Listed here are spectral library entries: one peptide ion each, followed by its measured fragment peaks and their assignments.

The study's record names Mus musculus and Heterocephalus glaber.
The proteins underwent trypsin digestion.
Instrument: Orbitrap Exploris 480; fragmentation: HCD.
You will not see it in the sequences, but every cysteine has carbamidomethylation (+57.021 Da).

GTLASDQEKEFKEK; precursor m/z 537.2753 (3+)
110.072 ... 7
113.071 ... 23
115.051 ... 5
129.066 ... 6
129.103 ... 58 = y1-18
129.113 ... 6
131.081 ... 34 = a2
141.066 ... 13 = b2-18
143.082 ... 4
145.098 ... 39
147.113 ... 16 = y1
149.689 ... 5
157.098 ... 9
157.134 ... 13 = int(LA-28)
158.093 ... 29
159.076 ... 27 = b2
169.062 ... 7
173.093 ... 17
175.120 ... 8
183.771 ... 5
185.129 ... 13 = int(LA)
186.088 ... 25
187.145 ... 8
189.855 ... 4
190.117 ... 5
203.066 ... 6 = int(SD)
209.321 ... 5
210.594 ... 4
217.082 ... 6
226.155 ... 7
227.935 ... 34
230.115 ... 8
240.134 ... 13
254.150 ... 28 = b3-18
258.146 ... 16 = y2-18
268.155 ... 5
272.123 ... 8
272.163 ... 13 = b3
276.154 ... 21 = y2
291.133 ... 5
301.116 ... 14
369.224 ... 6
404.253 ... 5 = y3
431.237 ... 10
437.153 ... 4
482.311 ... 9
491.757 ... 10
492.260 ... 12
524.282 ... 8 = y8-18^2+
524.774 ... 18 = y8-17^2+
531.283 ... 10
531.608 ... 7 = prec-17^3+
533.295 ... 9
544.319 ... 13
551.322 ... 14 = y4
582.787 ... 6
588.267 ... 7
590.796 ... 16 = y9^2+
597.340 ... 6
625.307 ... 9 = y10-18^2+
625.811 ... 9 = y10-18^2+ isotope
634.311 ... 72 = y10^2+
644.317 ... 6
653.312 ... 5
660.828 ... 22 = y11-18^2+
661.319 ... 12 = y11-17^2+
662.348 ... 10 = y5-18
669.833 ... 100 = y11^2+
673.363 ... 18
674.364 ... 30
680.362 ... 14 = y5
716.395 ... 7
717.360 ... 5 = y12-18^2+
726.375 ... 40 = y12^2+
727.364 ... 11
772.429 ... 12
773.435 ... 29
788.356 ... 8
808.462 ... 16 = y6
833.856 ... 9
845.450 ... 7
887.464 ... 20
888.462 ... 53
899.905 ... 5
900.902 ... 6
901.426 ... 5
937.501 ... 17 = y7
969.485 ... 25
982.502 ... 7
983.514 ... 9
1049.525 ... 6
1181.613 ... 7
1267.605 ... 7 = y10
1268.615 ... 7 = y10 isotope
Posterior probability: 99%

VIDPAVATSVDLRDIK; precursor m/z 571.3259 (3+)
129.103 ... 14 = y1-18
136.077 ... 8
141.103 ... 17 = int(PA-28)
147.113 ... 11 = y1
169.098 ... 26 = int(PA)
185.165 ... 99 = a2
194.419 ... 7
213.088 ... 15 = int(DP)
213.160 ... 21 = b2
227.923 ... 31
227.955 ... 100
260.198 ... 27 = y2
268.165 ... 16 = int(PAV)
284.124 ... 61 = int(DPA)
328.186 ... 16 = b3
383.193 ... 24 = int(DPAV)
454.230 ... 10
462.271 ... 10
523.795 ... 8 = y9^2+
555.286 ... 9
559.315 ... 12 = y10^2+
563.296 ... 9
605.332 ... 8
608.850 ... 22 = y11^2+
644.407 ... 37 = y5
683.890 ... 11 = y13-18^2+
692.894 ... 44 = y13^2+
750.409 ... 16 = y14^2+
759.438 ... 23 = y6
858.468 ... 9
945.534 ... 23 = y8
946.552 ... 11
1028.552 ... 11
1046.587 ... 55 = y9
1099.607 ... 9 = y10-18
1117.623 ... 89 = y10
1125.586 ... 9
1216.695 ... 23 = y11
1287.731 ... 11 = y12
1288.693 ... 10
Posterior probability: 99%